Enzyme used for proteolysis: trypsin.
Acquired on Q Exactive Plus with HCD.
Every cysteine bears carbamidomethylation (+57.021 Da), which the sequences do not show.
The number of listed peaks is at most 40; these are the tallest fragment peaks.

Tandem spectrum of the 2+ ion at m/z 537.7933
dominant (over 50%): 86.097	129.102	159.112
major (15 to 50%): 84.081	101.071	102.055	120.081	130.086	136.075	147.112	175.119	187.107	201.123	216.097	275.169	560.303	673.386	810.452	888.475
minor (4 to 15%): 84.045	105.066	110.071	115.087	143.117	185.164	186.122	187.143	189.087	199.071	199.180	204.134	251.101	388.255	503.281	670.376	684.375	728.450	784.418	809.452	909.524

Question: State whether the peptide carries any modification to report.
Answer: No, none to report.

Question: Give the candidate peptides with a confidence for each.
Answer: SVSQLGDLAGK
Certainty: confident
Not ruled out: -

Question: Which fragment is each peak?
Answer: 84.045 immonium Q-NH3 | 84.081 immonium K-NH3 | 86.097 immonium L/I | 101.071 immonium Q | 129.102 y1-H2O | 130.086 y1-NH3 | 147.112 y1 | 159.112 a2 | 186.122 y2-H2O | 187.107 b2 | 204.134 y2 | 216.097 SQ internal | 275.169 y3 | 388.255 y4 | 503.281 y5 | 560.303 y6 | 673.386 y7 | 784.418 y8-NH3 | 888.475 y9

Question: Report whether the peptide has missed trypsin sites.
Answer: The peptide contains none.

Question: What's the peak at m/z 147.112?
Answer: m/z: 147.112 | Ion: y1 | Description: the last residue (K), charge 1+

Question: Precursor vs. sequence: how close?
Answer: Error in ppm: +0.3 (calculated m/z 537.7931).

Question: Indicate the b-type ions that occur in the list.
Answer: b2.